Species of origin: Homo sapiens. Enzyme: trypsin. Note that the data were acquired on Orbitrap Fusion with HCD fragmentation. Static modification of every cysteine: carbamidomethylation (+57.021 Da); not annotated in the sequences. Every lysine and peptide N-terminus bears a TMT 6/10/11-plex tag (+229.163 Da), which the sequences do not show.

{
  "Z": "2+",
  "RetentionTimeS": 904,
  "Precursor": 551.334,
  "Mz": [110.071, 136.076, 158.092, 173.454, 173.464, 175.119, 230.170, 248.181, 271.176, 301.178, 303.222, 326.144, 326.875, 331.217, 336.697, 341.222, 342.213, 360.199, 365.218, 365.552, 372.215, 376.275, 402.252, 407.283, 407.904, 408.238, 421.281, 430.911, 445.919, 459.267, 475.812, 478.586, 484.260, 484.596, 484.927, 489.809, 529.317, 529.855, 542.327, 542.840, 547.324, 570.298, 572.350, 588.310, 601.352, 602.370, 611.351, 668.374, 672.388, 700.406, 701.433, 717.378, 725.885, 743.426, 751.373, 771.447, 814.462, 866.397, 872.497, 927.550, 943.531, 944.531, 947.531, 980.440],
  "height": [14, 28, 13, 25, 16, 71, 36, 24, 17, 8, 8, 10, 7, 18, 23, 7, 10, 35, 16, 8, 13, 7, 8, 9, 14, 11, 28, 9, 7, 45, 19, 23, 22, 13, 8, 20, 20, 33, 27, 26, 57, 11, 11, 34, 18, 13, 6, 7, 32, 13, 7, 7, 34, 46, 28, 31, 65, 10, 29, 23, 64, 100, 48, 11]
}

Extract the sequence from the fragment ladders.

A neutral mass of 1100.653 Da follows from the precursor at m/z 551.334 with charge 2+.

The y series is read from the C-terminus and starts from water plus a proton (19.018):
y1 175.119: +156.101 = R
y? 572.350: +397.231 = a gap (residues unknown)
y? 700.406: +128.056 = Q
y? 771.447: +71.041 = A
MH+ exceeds the last y ion by 330.21, corresponding to T with the terminal +229.16

b ions: N-terminus first, starting mass one proton (1.007):
b1 331.217: +330.210 = T with the terminal +229.16
b2 402.252: +71.035 = A
b4 601.352: +199.100 = a mass that would fit A + Q
b5 672.388: +71.036 = A
b6 743.426: +71.038 = A
b7 814.462: +71.036 = A
b8 927.550: +113.088 = L/I
Final b -> MH+ less water: 156.10 = R

The complement of y 572.350 lies 71.03 from b 601.352: A

So the match is TAQAAAALR, and its mass works out to 1100.650 Da. The ladders do not distinguish L from I.

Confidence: almost certain, 99%
Peak assignments: y1 = 175.119, y6 = 572.350, y7 = 700.406, y8 = 771.447, b1 = 331.217, b2 = 402.252, b4 = 601.352, b5 = 672.388, b6 = 743.426, b7 = 814.462, b8 = 927.550, y1-NH3 = 158.092, y2-NH3 = 271.176, y3-NH3 = 342.213, a1 = 303.222, prec-H2O(2+) = 542.327, whole tag = 230.170